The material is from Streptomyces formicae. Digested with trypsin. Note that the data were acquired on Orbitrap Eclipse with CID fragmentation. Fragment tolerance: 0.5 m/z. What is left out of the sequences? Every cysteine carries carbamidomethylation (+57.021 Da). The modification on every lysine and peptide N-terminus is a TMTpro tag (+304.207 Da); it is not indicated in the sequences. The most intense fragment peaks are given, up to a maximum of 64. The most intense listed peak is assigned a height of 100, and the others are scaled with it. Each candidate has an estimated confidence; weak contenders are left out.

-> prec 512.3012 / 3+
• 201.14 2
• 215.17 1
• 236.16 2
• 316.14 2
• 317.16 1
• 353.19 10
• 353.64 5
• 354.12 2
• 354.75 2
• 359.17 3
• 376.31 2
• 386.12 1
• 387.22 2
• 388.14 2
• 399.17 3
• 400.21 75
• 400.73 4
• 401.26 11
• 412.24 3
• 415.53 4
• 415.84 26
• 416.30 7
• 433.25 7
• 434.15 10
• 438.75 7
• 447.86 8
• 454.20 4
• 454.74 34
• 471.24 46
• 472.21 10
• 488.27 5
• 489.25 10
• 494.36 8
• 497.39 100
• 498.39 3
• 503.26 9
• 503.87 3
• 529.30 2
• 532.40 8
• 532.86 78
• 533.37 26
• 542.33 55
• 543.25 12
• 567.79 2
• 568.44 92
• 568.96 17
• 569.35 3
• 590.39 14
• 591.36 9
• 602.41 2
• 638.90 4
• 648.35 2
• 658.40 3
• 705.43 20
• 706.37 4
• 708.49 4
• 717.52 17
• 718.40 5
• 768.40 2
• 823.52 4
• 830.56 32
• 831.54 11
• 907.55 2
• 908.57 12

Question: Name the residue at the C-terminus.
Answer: Arginine [R].

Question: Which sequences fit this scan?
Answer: LALDLYAAPAGR (confident)

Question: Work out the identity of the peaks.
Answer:
- y4, 400.21
- y5, 471.24
- y6, 542.33
- y7, 705.43
- y7++, 353.19
- b2, 489.25
- b3, 602.41
- b4, 717.52
- b5, 830.56
- b5++, 415.84
- b6++, 497.39
- b7++, 532.86
- b8++, 568.44
- y5 M+1, 472.21
- y6 M+1, 543.25
- y7 M+1, 706.37
- b4 M+1, 718.40
- b5 M+1, 831.54